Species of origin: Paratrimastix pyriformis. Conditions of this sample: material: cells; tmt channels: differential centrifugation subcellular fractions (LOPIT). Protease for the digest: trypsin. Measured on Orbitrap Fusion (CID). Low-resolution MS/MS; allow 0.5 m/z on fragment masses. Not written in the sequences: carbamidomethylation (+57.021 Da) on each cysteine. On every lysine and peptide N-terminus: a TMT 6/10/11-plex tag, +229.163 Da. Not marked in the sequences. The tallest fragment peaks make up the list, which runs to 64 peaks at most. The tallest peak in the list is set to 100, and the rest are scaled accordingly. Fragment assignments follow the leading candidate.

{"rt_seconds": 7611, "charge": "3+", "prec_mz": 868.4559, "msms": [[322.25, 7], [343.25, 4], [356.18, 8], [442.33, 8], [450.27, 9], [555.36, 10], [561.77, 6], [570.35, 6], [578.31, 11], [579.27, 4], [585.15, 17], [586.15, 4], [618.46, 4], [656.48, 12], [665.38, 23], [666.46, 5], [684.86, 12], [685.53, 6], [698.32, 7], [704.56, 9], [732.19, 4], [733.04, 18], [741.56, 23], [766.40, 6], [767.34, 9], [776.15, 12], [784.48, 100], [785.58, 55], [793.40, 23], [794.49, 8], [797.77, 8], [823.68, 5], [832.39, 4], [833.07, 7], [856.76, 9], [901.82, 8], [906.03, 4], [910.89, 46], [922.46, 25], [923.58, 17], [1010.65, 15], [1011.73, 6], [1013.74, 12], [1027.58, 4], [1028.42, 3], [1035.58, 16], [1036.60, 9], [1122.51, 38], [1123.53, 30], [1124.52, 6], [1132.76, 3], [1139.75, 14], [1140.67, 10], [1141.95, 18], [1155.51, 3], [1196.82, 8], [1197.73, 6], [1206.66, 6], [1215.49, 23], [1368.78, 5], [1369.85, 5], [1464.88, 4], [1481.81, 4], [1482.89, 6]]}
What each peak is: 322.25 (y2), 343.25 (b1), 442.33 (b2), 450.27 (y3), 555.36 (b3), 561.77 (y9 2+), 578.31 (y4), 579.27 (y4 isotope), 618.46 (y10 2+), 656.48 (b4), 665.38 (y5), 666.46 (y5 isotope), 684.86 (b11 2+), 704.56 (y12 2+), 733.04 (y13 2+), 741.56 (b12 2+), 776.15 (b13-H2O 2+), 784.48 (b5), 785.58 (b5 isotope), 793.40 (y6), 794.49 (y6 isotope), 906.03 (b15 2+), 910.89 (y16 2+), 922.46 (y7), 923.58 (y7 isotope), 1010.65 (b7), 1011.73 (b7 isotope), 1013.74 (b17 2+), 1035.58 (y8), 1036.60 (y8 isotope), 1122.51 (y9), 1123.53 (y9 isotope), 1132.76 (b19-H2O 2+), 1139.75 (b8), 1140.67 (b8 isotope), 1141.95 (b19 2+), 1196.82 (b9), 1197.73 (b9 isotope), 1215.49 (b20 2+), 1368.78 (b11), 1369.85 (b11 isotope), 1481.81 (b12)
Assignment: LVLTQPEEGN[Deamidated]GLSLEQSQQFR
Assignment confidence: 90%
Modifications: deamidation on N10; Calculated mass: 2602.3442 Da; Intensity explained: 83%; Bond coverage: 18 of 20; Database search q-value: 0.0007; From protein: Narbonolide/10-deoxymethynolide synthase PikA1 (PAPYR_8948, A0ABQ8U9J5); Residues: 6411-6431; Taxon: Paratrimastix pyriformis; Neutral mass: 2602.346 Da